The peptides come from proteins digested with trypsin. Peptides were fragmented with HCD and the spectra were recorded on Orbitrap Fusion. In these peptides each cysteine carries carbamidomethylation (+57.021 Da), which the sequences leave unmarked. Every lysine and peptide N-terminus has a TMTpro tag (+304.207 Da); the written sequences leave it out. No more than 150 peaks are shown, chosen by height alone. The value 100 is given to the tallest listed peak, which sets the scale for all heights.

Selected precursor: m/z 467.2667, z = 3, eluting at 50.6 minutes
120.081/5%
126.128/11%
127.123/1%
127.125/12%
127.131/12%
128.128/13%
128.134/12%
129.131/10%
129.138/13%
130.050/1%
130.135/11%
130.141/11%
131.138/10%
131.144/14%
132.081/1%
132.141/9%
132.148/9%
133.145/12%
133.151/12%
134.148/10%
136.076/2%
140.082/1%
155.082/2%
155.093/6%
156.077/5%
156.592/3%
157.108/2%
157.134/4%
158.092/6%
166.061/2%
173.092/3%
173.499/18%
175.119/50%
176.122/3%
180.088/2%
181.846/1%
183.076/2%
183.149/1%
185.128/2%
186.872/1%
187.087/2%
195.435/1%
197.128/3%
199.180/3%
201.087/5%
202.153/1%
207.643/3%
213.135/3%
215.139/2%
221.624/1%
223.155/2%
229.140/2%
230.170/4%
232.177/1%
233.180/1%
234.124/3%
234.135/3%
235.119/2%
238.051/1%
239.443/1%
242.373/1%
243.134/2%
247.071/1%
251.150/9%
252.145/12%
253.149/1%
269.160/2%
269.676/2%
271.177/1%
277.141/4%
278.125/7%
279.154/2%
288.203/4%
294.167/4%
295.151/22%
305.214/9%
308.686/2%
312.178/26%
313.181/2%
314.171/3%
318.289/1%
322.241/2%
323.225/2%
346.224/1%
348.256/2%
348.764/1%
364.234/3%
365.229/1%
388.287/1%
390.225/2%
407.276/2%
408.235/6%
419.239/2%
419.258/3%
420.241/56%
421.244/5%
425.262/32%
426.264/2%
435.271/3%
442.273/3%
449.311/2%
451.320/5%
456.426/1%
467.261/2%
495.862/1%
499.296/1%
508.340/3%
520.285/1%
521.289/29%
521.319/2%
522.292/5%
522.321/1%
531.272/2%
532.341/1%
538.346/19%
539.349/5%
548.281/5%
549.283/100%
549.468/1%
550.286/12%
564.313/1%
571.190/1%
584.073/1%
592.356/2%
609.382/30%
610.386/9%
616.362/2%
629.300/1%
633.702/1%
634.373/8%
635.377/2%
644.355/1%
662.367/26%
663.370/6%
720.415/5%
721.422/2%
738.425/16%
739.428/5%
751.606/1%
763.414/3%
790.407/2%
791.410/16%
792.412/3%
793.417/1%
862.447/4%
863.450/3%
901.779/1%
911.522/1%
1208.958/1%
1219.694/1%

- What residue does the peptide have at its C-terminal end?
  Arginine, i.e. R.

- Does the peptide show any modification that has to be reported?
  No modifications to list.

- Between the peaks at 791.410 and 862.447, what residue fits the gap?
  Subtraction gives 71.037, which matches the residue mass of alanine (A) (71.037).

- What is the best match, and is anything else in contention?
  DEIEALIHR - secure

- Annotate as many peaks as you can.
  y1 175.119
y2 312.178
y2^2 156.592
y3 425.262
y3^2 213.135
y4 538.346
y4^2 269.676
y5 609.382
y6 738.425
b1 420.241
b2 549.283
b3 662.367
b4 791.410
b5 862.447
y1-H2O 157.108
y1-NH3 158.092
y2-H2O 294.167
y2-NH3 295.151
y3-NH3 408.235
y4-NH3 521.319
y5-NH3 592.356
y6-H2O 720.415
b2-H2O 531.272
b3-H2O 644.355
a2 521.289
a3 634.373
a4 763.414
int(AL-CO) 157.134
int(EA-CO) 173.092
int(EA-H2O) 183.076
int(AL) 185.128
int(EA) 201.087
int(EI-CO) 215.139
int(IH-CO) 223.155
int(EI) 243.134
int(IH) 251.150
int(IEA) 314.171
int(LIH) 364.234
int(ALIH) 435.271
whole tag 305.214
reporter 126.128
reporter 127.123
reporter 127.125
reporter 127.131
reporter 128.128
reporter 128.134
reporter 129.131
reporter 129.138
reporter 130.135
reporter 130.141
reporter 131.138
reporter 131.144
reporter 132.141
reporter 132.148
reporter 133.145
reporter 133.151
reporter 134.148
y1+i 176.122
y2+i 313.181
b1+i 421.244
y3+i 426.264
a2+i 522.292
y4-NH3+i 522.321
y4+i 539.349
b2+i 550.286
y5+i 610.386
a3+i 635.377
b3+i 663.370
y6-H2O+i 721.422
y6+i 739.428
b4+i 792.412
b4+2i 793.417
b5+i 863.450

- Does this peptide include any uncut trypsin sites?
  No missed sites.

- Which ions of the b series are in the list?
  b1, b2, b3, b4 and b5.

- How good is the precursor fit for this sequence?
  The error is -0.6 ppm, given a calculated m/z of 467.2670.

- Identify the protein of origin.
  Unconventional myosin-X (Myo10, D3ZJP6), residues 1691 to 1699.